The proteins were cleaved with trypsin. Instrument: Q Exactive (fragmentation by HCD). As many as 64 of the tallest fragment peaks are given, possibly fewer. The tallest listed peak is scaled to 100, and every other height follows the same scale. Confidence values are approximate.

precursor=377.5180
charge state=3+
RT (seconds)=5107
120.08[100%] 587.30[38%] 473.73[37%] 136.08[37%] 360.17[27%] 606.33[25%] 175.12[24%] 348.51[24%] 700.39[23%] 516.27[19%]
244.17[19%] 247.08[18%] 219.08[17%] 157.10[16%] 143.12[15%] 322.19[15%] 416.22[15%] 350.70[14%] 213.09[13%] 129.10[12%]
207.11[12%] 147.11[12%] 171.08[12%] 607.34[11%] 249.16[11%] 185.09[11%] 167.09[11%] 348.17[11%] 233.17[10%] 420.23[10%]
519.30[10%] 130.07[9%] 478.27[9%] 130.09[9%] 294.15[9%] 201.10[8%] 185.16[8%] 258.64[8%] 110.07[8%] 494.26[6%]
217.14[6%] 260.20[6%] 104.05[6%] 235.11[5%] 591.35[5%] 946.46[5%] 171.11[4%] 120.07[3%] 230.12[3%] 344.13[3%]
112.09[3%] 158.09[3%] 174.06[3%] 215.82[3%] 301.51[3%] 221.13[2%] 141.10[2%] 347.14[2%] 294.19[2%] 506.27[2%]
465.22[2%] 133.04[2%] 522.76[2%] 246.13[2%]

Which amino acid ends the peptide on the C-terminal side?
Arginine [R].

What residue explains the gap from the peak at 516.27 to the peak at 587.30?
Observed 71.03, residue mass 71.04, matched to alanine (A).

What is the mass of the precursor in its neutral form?
Taking the proton mass 1.00728 off the m/z and then multiplying by 3 gives 1129.532 Da.

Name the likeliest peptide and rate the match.
SPDMLAH[Carbamidomethyl]FR
Chance of being right: 90%

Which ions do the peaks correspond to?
[(104.05, "imm. M"), (110.07, "imm. H"), (112.09, "imm. R-NH3"), (120.08, "imm. F"), (157.10, "a2"), (158.09, "y1-NH3"), (175.12, "y1"), (185.09, "b2"), (213.09, "internal-PD"), (219.08, "internal-DM-CO"), (247.08, "internal-DM"), (258.64, "y3²⁺"), (322.19, "y2"), (344.13, "internal-PDM"), (348.51, "y8³⁺"), (350.70, "y5²⁺"), (416.22, "y6²⁺"), (465.22, "y7-NH3²⁺"), (473.73, "y7²⁺"), (516.27, "y3"), (587.30, "y4"), (700.39, "y5"), (946.46, "y7")]